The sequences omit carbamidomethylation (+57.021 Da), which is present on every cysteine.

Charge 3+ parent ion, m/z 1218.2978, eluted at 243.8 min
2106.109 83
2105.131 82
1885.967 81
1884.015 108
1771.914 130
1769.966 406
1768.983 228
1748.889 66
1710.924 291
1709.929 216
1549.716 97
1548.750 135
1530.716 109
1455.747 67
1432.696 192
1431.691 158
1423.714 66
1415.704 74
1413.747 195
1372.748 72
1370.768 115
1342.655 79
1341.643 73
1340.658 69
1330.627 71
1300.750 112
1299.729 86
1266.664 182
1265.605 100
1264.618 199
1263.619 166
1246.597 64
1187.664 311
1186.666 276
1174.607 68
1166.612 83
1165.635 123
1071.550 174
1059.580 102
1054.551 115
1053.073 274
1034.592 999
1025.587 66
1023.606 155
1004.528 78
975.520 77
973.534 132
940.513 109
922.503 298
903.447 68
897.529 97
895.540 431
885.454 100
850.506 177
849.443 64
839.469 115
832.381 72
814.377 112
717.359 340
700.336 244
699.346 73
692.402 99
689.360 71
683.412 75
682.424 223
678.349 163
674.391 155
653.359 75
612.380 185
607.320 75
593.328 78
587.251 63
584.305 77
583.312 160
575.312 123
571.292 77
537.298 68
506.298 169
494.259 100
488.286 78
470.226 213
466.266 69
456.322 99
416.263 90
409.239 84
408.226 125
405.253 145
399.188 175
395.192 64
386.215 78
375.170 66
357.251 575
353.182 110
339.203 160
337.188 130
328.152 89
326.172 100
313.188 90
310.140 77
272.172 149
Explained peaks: internal PEV 326.172, internal PSPA 353.182, y3 357.251, internal LM(ox)N 375.170, internal PAPE 395.192, internal PPPL 405.253, y4 456.322, internal PAPEV 494.259, internal PPPLT 506.298, y11(2+) 583.312, b6-17 587.251, internal PPPLTS 593.328, b7-64 653.359, y6 682.424, b7-18 699.346, b7-17 700.336, b7 717.359, y8 850.506, y19(2+) 1004.528, y10 1034.592, y20(2+) 1053.073, y11 1165.635, y12 1266.664, y13 1413.747, b15-18 1530.716, b15 1548.750, y20 2105.131
Peptide: AASLM(ox)NIPSTSSWSVPPPLTSVFTMPSPAPEVPLK
Estimated confidence: probable, 90%
Theoretical neutral mass: 3651.8568 Da
Intensity explained: 35%
Bond coverage: 11 of 34
Protein's organism: Homo sapiens
Observed mass: 3651.872 Da
Likely also present: LPCLSPPSYTFPAPAAVIPTEAAIYQPSVILNPR [z=3] - y2 272.172, y3 386.215, b5 571.292, y5 612.380, y8 895.540, y10 1186.666, b11 1263.619

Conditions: Organism(s): Homo sapiens. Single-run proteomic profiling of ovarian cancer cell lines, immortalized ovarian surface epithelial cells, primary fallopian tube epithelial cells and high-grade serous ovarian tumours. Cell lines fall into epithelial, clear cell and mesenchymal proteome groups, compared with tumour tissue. Sample details: material: cell line; strain: CAOV3. Proteolysis was carried out with trypsin. How were the ions fragmented? By HCD.